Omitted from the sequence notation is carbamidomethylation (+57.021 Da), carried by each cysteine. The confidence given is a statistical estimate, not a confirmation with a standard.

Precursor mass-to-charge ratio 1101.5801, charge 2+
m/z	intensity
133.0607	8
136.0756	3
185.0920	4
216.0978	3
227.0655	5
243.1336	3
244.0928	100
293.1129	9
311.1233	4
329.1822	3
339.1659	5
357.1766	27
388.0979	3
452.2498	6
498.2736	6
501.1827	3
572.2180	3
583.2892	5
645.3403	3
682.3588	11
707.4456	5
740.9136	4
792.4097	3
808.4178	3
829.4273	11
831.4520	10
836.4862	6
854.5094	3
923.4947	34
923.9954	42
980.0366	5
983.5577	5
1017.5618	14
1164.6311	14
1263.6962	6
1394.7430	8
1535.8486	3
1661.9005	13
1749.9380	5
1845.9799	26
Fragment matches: y2 at 311.1233 | y7 at 792.4097 | y9 at 1017.5618 | y10 at 1164.6311 | y11 at 1263.6962 | y12 at 1394.7430 | y15 at 1661.9005 | y15^2 at 831.4520 | y17 at 1845.9799 | y17^2 at 923.4947 | y18^2 at 980.0366 | b2 at 244.0928 | b3 at 357.1766 | b8 at 808.4178 | y2-H2O at 293.1129 | b2-NH3 at 227.0655 | b3-H2O at 339.1659 | a2 at 216.0978 | a3 at 329.1822 | int. PS at 185.0920 | int. LE at 243.1336 | int. PSPGL at 452.2498 | int. PGLMV at 498.2736 | int. PSPGLM at 583.2892 | int. PGLMVF at 645.3403 | immonium Y at 136.0756 | y17^2 isotope at 923.9954
Putative IDs: {"DQIPSPGLMVFPKPVTALEY": "highly likely, 90%"}
Theoretical neutral mass: 2201.1442 Da | Precursor error: +0.6 ppm | Bonds covered: 9 of 19 | Source protein: Sodium/potassium-transporting ATPase subunit beta-3 (ATP1B3, P54709) | Species: Homo sapiens | Measured neutral mass: 2201.146 Da | Order not shown by the fragments: D1-Q2, P4-S5, P6-L8, P12-K13, P14-L18, E19-Y20

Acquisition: Taxonomy: Homo sapiens. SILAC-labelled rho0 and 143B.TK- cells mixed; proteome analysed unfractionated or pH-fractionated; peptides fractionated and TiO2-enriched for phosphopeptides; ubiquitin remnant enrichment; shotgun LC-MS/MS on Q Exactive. Recorded for this sample: material: cells; strain: 143B.TK- and its rho0 derivative (mixed); method: SILAC labelling, Q Exactive; silac mix: rho0 cells versus parental 143B.TK- cells. The fragments were produced by HCD.